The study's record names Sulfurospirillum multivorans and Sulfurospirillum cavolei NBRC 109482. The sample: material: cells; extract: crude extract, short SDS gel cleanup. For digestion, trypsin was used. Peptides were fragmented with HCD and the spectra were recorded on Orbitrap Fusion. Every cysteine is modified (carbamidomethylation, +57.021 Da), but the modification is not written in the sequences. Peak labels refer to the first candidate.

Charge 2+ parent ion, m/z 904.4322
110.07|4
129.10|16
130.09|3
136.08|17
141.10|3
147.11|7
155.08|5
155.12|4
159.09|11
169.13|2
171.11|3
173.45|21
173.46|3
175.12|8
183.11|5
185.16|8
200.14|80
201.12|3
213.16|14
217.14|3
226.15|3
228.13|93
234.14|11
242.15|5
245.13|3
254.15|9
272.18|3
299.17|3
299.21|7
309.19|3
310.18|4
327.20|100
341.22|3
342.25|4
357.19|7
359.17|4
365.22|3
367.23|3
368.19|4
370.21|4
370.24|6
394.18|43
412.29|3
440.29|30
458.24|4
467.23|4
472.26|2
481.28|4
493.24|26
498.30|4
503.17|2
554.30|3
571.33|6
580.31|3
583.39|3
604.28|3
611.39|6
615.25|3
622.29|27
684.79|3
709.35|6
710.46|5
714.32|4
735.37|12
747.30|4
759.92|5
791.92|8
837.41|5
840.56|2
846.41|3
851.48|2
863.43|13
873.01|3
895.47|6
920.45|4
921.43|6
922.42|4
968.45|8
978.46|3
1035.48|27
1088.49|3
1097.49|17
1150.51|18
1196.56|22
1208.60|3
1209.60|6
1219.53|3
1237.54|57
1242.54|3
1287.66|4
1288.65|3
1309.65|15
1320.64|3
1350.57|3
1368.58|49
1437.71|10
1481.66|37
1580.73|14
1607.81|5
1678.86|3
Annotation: 129.10 = y1-H2O | 130.09 = y1-NH3 | 147.11 = y1 | 185.16 = internal-IV-CO | 200.14 = a2 | 213.16 = internal-IV | 217.14 = internal-LM-CO | 228.13 = b2 | 234.14 = y2 | 242.15 = internal-QI | 245.13 = internal-LM | 299.21 = a3 | 309.19 = b3-H2O | 310.18 = b3-NH3 | 327.20 = b3 | 394.18 = y3 | 412.29 = a4 | 440.29 = b4 | 493.24 = y4 | 554.30 = b5-NH3 | 571.33 = b5 | 604.28 = y5-H2O | 622.29 = y5 | 684.79 = y12++ | 735.37 = y6 | 846.41 = y7-NH3 | 863.43 = y7 | 978.46 = y8 | 1035.48 = y9 | 1150.51 = y10 | 1219.53 = y11-H2O | 1237.54 = y11 | 1350.57 = y12-H2O | 1368.58 = y12 | 1481.66 = y13 | 1580.73 = y14
Candidate: NIVLMSDGDQIEVCSK - secure
PTMs: only the fixed ones; Formula: C74H126N20O28S2; Calculated mass: 1806.8492 Da; Error: +0.4 ppm; Cleavages seen: 14 of 15; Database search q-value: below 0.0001; Order not fixed by the main ion series: N1-I2
Likely interfering peptide: KAGLQIVEMQELYER, charge 2, m/z 903.97; its peaks: 175.12 = y1 | 370.24 = b4 | 467.23 = y3 | 498.30 = b5 | 580.31 = y4 | 611.39 = b6 | 709.35 = y5 | 710.46 = b7 | 837.41 = y6 | 968.45 = y7 | 1097.49 = y8 | 1196.56 = y9 | 1309.65 = y10 | 1437.71 = y11 | 1607.81 = y13 | 1678.86 = y14